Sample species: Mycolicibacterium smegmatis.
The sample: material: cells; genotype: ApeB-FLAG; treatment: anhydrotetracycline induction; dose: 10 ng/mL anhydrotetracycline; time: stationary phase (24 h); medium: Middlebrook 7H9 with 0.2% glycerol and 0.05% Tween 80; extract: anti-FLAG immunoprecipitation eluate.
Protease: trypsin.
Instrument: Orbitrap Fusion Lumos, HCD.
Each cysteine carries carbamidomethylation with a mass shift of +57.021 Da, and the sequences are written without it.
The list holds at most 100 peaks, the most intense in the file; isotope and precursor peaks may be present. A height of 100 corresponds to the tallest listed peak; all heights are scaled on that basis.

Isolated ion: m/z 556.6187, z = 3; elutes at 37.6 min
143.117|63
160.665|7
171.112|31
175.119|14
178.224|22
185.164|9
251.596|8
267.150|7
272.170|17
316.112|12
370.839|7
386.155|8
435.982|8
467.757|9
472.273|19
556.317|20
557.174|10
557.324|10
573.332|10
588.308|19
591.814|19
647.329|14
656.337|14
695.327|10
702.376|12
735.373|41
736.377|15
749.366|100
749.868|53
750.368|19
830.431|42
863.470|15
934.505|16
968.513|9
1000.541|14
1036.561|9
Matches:
#1 AVADEFTAKFGEQVR [0.99]
Mods: none
Theoretical neutral mass: 1666.8315 Da
Error: +1.7 ppm
Species: Mycolicibacterium smegmatis
Residues whose order the peaks leave open: A1-V2, A3-D4, F6-T7, G11-V14
Interpreted peaks:
a_2	143.117
b_2	171.112
y_1	175.119
internal ADE	316.112
y_8^2	467.757
y_5	588.308
y_10^2	591.814
y_11-H2O^2	647.329
y_11^2	656.337
y_6	735.373
y_6 M+1	736.377
y_13^2	749.366
y_13^2 M+1	749.868
y_13^2 M+2	750.368
y_7	863.470
y_8	934.505
Looks chimeric with: IGIGAEIAVDR [z=2] - y_5 573.332, y_6 702.376, y_8 830.431, y_10 1000.541